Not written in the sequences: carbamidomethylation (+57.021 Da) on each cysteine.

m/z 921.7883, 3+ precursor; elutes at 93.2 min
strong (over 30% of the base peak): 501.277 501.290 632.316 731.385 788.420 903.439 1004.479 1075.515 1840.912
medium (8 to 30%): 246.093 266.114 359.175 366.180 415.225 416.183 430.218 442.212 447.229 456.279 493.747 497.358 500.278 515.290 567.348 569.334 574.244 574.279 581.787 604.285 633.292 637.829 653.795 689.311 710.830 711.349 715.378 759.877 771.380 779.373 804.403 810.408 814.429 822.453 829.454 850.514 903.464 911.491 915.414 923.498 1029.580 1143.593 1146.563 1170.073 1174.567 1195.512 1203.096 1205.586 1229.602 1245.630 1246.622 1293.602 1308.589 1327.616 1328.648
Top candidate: NMITGSSQMDGAILVVAATDGVMPQTR, good, 90%
Modified residues: none; Molecular formula: C114H195N33O40S3; Theoretical neutral mass: 2762.3401 Da; Error: +1.1 ppm; Intensity explained: 42%; Cleavages seen: 12 of 26; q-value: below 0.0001; Precursor neutral mass: 2762.343 Da
Assigned peaks:
501.277	y4
632.316	y5
731.385	y6
788.420	y7
903.439	y8
1004.479	y9
1075.515	y10
1146.563	y11
1245.630	y12
1203.096	y24++
246.093	b2
359.175	b3
604.285	b6
771.380	y7-NH3
493.747	y9-H2O++
442.212	b4-H2O

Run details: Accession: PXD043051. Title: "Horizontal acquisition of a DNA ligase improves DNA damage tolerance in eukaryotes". In terms of species, the sample is from Adineta vaga. Sample details: material: whole animal soluble protein extract. Proteins were digested with trypsin. Instrument of acquisition: timsTOF Pro.